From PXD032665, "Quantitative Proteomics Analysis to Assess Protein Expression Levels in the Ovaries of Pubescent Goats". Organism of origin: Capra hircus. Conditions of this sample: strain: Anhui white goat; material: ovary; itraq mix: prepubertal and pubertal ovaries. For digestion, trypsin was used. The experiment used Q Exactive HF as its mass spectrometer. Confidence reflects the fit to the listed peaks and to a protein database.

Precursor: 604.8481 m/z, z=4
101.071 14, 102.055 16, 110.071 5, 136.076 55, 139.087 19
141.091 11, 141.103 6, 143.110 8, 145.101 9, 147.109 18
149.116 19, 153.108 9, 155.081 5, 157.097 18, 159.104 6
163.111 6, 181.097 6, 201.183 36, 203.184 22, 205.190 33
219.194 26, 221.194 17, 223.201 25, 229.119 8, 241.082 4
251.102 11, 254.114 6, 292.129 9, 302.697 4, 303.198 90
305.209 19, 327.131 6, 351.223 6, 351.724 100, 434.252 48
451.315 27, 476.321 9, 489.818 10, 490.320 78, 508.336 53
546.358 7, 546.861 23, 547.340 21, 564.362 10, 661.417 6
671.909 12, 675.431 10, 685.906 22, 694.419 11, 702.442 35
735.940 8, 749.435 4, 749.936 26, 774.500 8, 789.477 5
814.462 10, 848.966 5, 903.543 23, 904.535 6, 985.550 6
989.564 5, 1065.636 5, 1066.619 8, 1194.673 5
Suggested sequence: (+304.21)-ELK(+304.21)LDYQESPPGK(+304.21)
Confidence in the match: high
Alternative assignments: none
PTMs: an iTRAQ 8-plex tag on the N-terminus, an iTRAQ 8-plex tag on K3 and an iTRAQ 8-plex tag on K13 | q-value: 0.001
Peaks accounted for: 351.724 -> y(4)(2+) | 303.198 -> y(3)(2+) | 490.320 -> b(3)(2+) | 136.076 -> Imm-Y | 508.336 -> y(2) | 434.252 -> b(1) | 702.442 -> y(4) | 451.315 -> y(1) | 749.936 -> b(7)(2+) | 546.861 -> b(4)(2+) | 685.906 -> b(6)(2+) | 547.340 -> b(2) | 305.209 -> cleaved tag | 102.055 -> Imm-E | 101.071 -> Imm-Q | 814.462 -> b(8)(2+) | 292.129 -> int(YQ) | 774.500 -> int(LK(+304.21)LD) | 229.119 -> int(LD) | 661.417 -> int(K(+304.21)LD) | 155.081 -> int(PG) | 789.477 -> y(5) | 848.966 -> b(9)-18(2+)